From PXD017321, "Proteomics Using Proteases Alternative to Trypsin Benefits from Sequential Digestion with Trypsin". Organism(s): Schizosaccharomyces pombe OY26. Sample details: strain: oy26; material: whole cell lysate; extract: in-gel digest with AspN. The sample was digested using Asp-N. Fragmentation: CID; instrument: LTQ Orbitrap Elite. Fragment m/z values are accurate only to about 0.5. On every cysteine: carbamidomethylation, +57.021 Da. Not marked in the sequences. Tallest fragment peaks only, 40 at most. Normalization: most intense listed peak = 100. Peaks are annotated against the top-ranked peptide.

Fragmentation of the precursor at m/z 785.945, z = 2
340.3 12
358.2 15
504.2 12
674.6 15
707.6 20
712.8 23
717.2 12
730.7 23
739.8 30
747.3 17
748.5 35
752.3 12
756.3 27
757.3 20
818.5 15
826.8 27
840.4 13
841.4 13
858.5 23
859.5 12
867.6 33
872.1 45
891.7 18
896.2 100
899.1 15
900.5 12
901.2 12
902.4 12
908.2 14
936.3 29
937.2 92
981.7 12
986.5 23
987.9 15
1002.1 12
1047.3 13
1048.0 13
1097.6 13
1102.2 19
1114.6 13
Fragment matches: 504.2 y6, 858.5 y10, 986.5 y11 +K, 1114.6 y12 +Q, 707.6 y15++ +SLV, 358.2 b3 +(+42.01)-DSL, 841.4 b8, 748.5 b15++, 1097.6 y12-NH3, 859.5 y10 M+1
Sequences that fit:
1. (+42.01)-DSLVQKAGIISAAKAG: highly likely
Modifications: acetylation on the N-terminus; Chemical formula: C68H119N19O23; Calculated mass: 1569.8726 Da; Cleavages seen: 8 of 15; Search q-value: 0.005; Source protein: Elongation factor 2 (eft201, O14460); Residues: 37-52; Organism: Schizosaccharomyces pombe; Stretches of unproven order: S2-L3, A7-G8, S11-A15